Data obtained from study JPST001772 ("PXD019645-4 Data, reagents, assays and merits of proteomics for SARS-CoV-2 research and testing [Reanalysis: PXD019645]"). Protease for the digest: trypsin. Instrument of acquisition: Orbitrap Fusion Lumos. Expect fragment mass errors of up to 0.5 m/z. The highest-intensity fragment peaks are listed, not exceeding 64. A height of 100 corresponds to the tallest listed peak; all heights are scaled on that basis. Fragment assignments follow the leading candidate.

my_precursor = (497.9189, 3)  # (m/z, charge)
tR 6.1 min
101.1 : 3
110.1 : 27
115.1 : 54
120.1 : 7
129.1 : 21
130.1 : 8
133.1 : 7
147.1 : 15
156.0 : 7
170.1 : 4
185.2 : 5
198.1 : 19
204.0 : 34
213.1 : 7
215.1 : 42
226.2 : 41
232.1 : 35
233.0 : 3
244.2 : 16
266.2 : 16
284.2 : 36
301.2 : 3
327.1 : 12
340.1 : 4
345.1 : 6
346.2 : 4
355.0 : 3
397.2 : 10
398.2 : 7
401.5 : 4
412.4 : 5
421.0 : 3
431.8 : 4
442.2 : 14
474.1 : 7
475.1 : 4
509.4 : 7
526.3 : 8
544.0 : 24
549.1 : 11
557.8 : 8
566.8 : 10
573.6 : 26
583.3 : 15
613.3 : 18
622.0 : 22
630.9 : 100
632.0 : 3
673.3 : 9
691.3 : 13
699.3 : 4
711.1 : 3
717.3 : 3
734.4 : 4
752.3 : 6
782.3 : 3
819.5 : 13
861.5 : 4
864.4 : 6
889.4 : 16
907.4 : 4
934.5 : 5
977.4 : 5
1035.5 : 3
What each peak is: 630.9: y10 2+ | 284.2: y2 | 232.1: b2 | 204.0: a2 | 110.1: imm H | 622.0: y10-H2O 2+ | 129.1: y1-H2O | 266.2: y2-H2O | 147.1: y1 | 691.3: y5 | 819.5: y6 | 397.2: y3 | 526.3: y4-H2O | 120.1: imm F | 934.5: y7 | 301.2: a3 | 1035.5: y8
Leading candidate: AC[+57.0215]PQTDKFFLHK
Estimated confidence: 99%
Theoretical neutral mass: 1490.7340 Da
Precursor mass error: +0.6 ppm
Share of listed intensity explained: 43%
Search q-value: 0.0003
Observed mass: 1490.735 Da